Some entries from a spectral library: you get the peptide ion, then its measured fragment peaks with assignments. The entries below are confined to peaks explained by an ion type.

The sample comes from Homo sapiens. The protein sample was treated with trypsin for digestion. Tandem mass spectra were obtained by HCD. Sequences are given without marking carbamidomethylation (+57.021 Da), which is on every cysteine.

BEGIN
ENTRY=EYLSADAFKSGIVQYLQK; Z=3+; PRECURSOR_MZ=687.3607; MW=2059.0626
101.072:16.3 "Imm-Q"
102.056:8.8 "a1"
120.081:36.6 "Imm-F"
129.103:81.7 "y1-H2O"
130.087:14.5 "y1-NH3"
131.082:13.8 "int(SA-CO)"
136.076:88.9 "Imm-Y"
147.113:19.0 "y1"
159.077:17.8 "int(SA)"
173.128:10.6 "int(LS-CO)"
183.113:14.7 "int(LS-H2O)"
187.071:10.0 "int(AD)"
201.123:12.0 "int(LS)"
219.113:4.9 "int(AF)"
228.135:14.3 "int(VQ)"
242.151:10.5 "int(LQ)"
249.160:10.6 "int(YL-CO)"
257.161:18.7 "y2-H2O"
258.110:11.7 "int(ADA)"
258.144:38.4 "y2-NH3"
265.119:100.0 "a2"
274.103:25.7 "int(SAD)"
275.171:14.3 "y2"
276.172:16.1 "int(FK)"
277.154:4.4 "int(YL)"
292.129:6.9 "int(QY)"
293.113:25.0 "b2"
341.218:3.7 "int(IVQ)"
345.140:16.6 "int(SADA)"
357.213:6.7 "int(SGIV)"
388.188:12.0 "b3-H2O"
388.256:15.4 "y3"
391.198:4.8 "int(VQY)"
405.214:6.4 "int(QYL)"
475.215:5.9 "b4-H2O"
533.275:2.1 "int(QYLQ)"
551.323:15.4 "y4"
582.344:5.3 "y10++"
662.361:9.3 "y5-NH3"
679.382:11.6 "y5"
761.416:6.8 "y6-NH3"
778.445:14.2 "y6"
784.416:2.3 "y14++"
827.937:6.7 "y15++"
828.435:10.4 "y15++ iso1"
884.462:5.9 "b16-H2O++"
891.516:4.0 "y7"
948.559:10.5 "y8"
1018.555:5.8 "y9-NH3"
1035.584:23.8 "y9"
1163.689:8.7 "y10"
END
How sure: very high, 99%

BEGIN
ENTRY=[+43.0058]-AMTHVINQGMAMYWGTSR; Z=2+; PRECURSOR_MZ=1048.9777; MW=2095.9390
136.076:8.6 "Imm-Y"
175.119:12.8 "y1"
246.091:14.0 "b2"
262.152:5.8 "y2"
329.127:5.9 "b3-H2O"
338.182:16.7 "int(THV)"
347.138:12.0 "b3"
350.218:5.4 "int(HVI)"
370.154:8.7 "int(MTH)"
420.219:15.2 "y4"
451.266:5.4 "int(THVI)"
456.202:27.8 "a4"
466.186:32.3 "b4-H2O"
469.221:4.1 "int(MTHV)"
484.197:73.1 "b4"
555.271:7.0 "a5"
583.265:41.0 "b5"
589.275:4.9 "y5-NH3"
606.299:11.2 "y5"
696.349:11.7 "b6"
769.369:8.4 "y6"
792.382:7.6 "b7-H2O"
810.398:4.7 "b7"
900.406:4.1 "y7"
971.442:10.5 "y8"
1102.485:7.1 "y9"
1159.502:20.7 "y10"
1160.504:24.6 "y10 iso1"
1270.547:7.6 "y11-NH3"
1287.555:10.8 "y11"
1401.603:42.8 "y12"
1402.606:64.6 "y12 iso1"
1497.674:7.4 "y13-NH3"
1498.667:9.7 "y13-NH3 iso1"
1514.687:56.1 "y13"
1515.690:100.0 "y13 iso1"
1613.759:21.4 "y14"
END
How sure: very high, 99%